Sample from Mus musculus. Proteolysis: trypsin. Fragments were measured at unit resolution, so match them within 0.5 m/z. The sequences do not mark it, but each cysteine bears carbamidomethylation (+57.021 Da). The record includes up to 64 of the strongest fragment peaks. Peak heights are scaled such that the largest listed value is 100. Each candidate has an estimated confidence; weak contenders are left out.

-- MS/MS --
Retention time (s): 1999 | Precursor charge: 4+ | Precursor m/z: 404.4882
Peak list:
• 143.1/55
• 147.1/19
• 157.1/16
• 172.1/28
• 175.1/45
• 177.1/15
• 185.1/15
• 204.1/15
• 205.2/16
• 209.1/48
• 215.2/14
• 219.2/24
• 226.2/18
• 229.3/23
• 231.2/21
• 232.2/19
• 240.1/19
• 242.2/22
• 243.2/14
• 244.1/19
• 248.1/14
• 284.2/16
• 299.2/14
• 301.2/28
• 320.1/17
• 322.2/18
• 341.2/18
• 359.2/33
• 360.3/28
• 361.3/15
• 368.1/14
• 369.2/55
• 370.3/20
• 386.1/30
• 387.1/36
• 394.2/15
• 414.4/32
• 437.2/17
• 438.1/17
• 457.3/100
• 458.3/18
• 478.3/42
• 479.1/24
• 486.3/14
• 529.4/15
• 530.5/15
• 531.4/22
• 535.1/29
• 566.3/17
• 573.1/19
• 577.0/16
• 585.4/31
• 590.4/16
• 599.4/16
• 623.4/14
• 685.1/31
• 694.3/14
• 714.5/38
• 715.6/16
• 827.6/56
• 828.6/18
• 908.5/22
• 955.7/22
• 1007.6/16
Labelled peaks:
175.1: y1 +R
232.2: y2 +G
360.3: y3 +K
457.3: y4 +P
585.4: y5 +K
714.5: y6 +E
827.6: y7 +L
414.4: y7(2+)
955.7: y8 +K
478.3: y8(2+)
535.1: y9(2+) +I
599.4: y10(2+) +E
685.1: y12(2+) +GN
387.1: b10(3+)
157.1: y1-18
215.2: y2-17
219.2: a2
458.3: y4 13C
715.6: y6 13C
828.6: y7 13C
Sequence: VFGNEIKLEKPKGR (prob. 99%)
PTMs: none
Precursor mass error: -1.0 ppm
Share of listed intensity explained: 41%
Backbone bonds with an ion: 11 of 13
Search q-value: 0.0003
Protein match: Nucleolin (Ncl, P09405)
Residues: 373-386
Precursor neutral mass: 1613.924 Da
Order taken from the database: V1-F2, G3-N4